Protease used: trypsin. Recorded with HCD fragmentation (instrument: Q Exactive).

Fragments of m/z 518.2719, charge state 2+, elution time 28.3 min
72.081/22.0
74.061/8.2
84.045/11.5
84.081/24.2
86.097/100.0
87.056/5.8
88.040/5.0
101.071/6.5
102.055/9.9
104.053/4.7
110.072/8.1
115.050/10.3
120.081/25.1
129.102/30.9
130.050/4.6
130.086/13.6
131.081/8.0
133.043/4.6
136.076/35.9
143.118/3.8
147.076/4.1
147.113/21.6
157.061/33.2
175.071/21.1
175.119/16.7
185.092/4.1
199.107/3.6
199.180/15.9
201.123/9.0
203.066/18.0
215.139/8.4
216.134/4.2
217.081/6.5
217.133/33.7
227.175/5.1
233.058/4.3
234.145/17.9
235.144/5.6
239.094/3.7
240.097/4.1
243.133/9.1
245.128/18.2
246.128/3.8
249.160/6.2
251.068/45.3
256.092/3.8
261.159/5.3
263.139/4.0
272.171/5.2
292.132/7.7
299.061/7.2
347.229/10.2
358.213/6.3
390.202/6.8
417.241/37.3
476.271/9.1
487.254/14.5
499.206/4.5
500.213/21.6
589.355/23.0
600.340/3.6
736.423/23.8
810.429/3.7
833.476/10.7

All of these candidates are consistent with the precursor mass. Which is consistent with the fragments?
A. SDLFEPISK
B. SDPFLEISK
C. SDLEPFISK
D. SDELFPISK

(B)
Number of matched b and y ions: 6 for A, 9 for B, 6 for C and 6 for D.

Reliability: 99%
Fragment annotation:
86.10,immonium L/I
417.24,y7(2+)
129.10,y1-18
120.08,immonium F
84.08,immonium K-17
736.42,y6
589.36,y5
147.11,y1
175.07,a2
203.07,b2
234.15,y2
487.25,int. PFLE
130.09,y1-17
84.05,immonium E-18
833.48,y7
347.23,y3
102.06,immonium E
476.27,y4
390.20,int. FLE
358.21,int. PFL
88.04,immonium D
216.13,y2-18
600.34,int. PFLEI